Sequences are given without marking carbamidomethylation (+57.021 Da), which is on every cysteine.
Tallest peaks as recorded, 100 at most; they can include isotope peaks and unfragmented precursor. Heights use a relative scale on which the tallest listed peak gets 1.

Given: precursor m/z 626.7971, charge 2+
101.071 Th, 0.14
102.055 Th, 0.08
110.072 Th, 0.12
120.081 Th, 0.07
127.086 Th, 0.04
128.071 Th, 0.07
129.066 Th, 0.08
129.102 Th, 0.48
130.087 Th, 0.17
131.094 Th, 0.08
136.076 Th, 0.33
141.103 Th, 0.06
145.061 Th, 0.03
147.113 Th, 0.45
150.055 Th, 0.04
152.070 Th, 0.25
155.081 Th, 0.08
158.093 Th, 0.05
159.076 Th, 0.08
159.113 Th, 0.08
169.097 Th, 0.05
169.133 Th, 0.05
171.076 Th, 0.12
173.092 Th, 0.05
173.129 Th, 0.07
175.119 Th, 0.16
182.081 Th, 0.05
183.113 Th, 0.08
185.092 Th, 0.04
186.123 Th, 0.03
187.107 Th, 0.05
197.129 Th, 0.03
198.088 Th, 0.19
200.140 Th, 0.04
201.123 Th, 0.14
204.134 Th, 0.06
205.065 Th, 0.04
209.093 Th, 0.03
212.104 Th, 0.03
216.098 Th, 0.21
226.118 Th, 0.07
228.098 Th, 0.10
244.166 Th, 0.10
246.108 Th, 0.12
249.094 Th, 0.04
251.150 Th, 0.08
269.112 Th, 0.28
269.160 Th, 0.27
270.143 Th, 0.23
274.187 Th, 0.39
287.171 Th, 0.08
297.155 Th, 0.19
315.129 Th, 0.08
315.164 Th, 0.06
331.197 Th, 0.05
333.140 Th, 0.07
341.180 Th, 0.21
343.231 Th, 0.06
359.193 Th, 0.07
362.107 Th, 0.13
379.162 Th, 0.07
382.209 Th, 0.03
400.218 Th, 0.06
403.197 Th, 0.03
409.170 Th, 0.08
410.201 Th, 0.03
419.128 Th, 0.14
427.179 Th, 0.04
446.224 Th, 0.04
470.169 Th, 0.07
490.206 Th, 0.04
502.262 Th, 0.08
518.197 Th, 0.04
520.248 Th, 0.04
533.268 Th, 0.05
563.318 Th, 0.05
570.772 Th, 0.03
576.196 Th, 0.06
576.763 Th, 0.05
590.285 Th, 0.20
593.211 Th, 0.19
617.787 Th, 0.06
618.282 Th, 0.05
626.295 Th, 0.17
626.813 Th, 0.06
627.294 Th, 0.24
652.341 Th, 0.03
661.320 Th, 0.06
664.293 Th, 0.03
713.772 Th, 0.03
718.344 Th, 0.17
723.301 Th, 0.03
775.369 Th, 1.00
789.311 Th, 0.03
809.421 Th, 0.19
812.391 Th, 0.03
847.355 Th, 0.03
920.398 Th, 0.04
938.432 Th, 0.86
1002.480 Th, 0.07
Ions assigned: 175.119 is y1 +R, 274.187 is y2 +V, 533.268 is y5 +GSD, 590.285 is y6 +G, 661.320 is y7 +A, 718.344 is y8 +G, 775.369 is y9 +G, 938.432 is y10 +Y, 129.066 is b2 +AG, 216.098 is b3 +S, 315.164 is b4 +V, 158.093 is y1-NH3, 198.088 is b3-H2O, 297.155 is b4-H2O, 101.071 is a2, 287.171 is a4, 136.076 is Y immonium
ID: AGSVYGGAGGSDVR
Confidence in the match: confident, 99%
Lower-ranked matches: -
Modified residues: none
Explained intensity: 36%
Bonds covered: 10 of 13
Protein match: Keratin, type 1, gene 19d (krt1-19d, Q1LXK0)
Species: Danio rerio
Residues whose order the peaks leave open: A1-G2, G10-D12

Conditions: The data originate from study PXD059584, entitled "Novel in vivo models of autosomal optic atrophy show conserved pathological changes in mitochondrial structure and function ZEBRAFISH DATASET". Origin (species): Danio rerio. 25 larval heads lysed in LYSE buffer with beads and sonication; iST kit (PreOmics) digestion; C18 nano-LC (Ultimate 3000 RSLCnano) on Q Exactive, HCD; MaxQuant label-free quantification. Experimental condition: material: larval heads. The digesting enzyme was trypsin. Instrument of acquisition: Q Exactive. The software merged each recognised isotope cluster into one peak at charge 1.